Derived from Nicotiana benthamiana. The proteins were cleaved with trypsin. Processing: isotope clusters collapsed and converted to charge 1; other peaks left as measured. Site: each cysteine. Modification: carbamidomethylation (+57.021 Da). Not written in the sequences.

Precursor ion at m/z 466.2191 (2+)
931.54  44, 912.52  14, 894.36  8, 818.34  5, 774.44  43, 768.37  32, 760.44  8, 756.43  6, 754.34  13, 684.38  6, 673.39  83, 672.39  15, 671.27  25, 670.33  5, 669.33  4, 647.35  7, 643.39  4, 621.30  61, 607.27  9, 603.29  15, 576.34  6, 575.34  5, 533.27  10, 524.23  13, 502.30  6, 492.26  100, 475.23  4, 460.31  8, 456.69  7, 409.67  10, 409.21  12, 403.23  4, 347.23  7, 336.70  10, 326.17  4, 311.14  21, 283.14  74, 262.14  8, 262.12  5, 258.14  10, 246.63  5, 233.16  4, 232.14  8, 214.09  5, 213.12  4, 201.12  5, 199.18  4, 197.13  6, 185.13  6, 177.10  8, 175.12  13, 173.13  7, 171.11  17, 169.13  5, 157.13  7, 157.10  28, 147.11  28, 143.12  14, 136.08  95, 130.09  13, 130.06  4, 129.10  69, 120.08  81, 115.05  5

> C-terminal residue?
Arginine [R].

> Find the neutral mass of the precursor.
930.424 Da. Working: subtract the proton mass 1.00728 from the m/z, then multiply by 2.

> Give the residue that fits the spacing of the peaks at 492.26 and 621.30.
Taking the difference yields 129.04, in agreement with glutamate (E), residue mass 129.04.

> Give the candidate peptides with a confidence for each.
YFEPYGR
Confidence in the match: 0.98

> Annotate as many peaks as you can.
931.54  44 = ?, 912.52  14 = ?, 894.36  8 = ?, 818.34  5 = ?, 774.44  43 = ?, 768.37  32 = y6, 760.44  8 = ?, 756.43  6 = ?, 754.34  13 = ?, 684.38  6 = ?, 673.39  83 = ?, 672.39  15 = ?, 671.27  25 = ?, 670.33  5 = ?, 669.33  4 = ?, 647.35  7 = ?, 643.39  4 = ?, 621.30  61 = y5, 607.27  9 = ?, 603.29  15 = y5-H2O, 576.34  6 = ?, 575.34  5 = ?, 533.27  10 = ?, 524.23  13 = ?, 502.30  6 = ?, 492.26  100 = y4, 475.23  4 = y4-NH3, 460.31  8 = ?, 456.69  7 = ?, 409.67  10 = ?, 409.21  12 = ?, 403.23  4 = ?, 347.23  7 = ?, 336.70  10 = ?, 326.17  4 = ?, 311.14  21 = b2, 283.14  74 = a2, 262.14  8 = ?, 262.12  5 = ?, 258.14  10 = ?, 246.63  5 = y4(2+), 233.16  4 = ?, 232.14  8 = y2, 214.09  5 = ?, 213.12  4 = ?, 201.12  5 = ?, 199.18  4 = ?, 197.13  6 = ?, 185.13  6 = ?, 177.10  8 = ?, 175.12  13 = y1, 173.13  7 = ?, 171.11  17 = ?, 169.13  5 = ?, 157.13  7 = ?, 157.10  28 = ?, 147.11  28 = ?, 143.12  14 = ?, 136.08  95 = Imm-Y, 130.09  13 = ?, 130.06  4 = ?, 129.10  69 = ?, 120.08  81 = Imm-F, 115.05  5 = ?

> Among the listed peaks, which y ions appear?
y1, y2, y4, y5 and y6.

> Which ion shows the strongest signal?
m/z 492.26 is labelled y4, which refers to the last 4 residues (PYGR), charge 1+.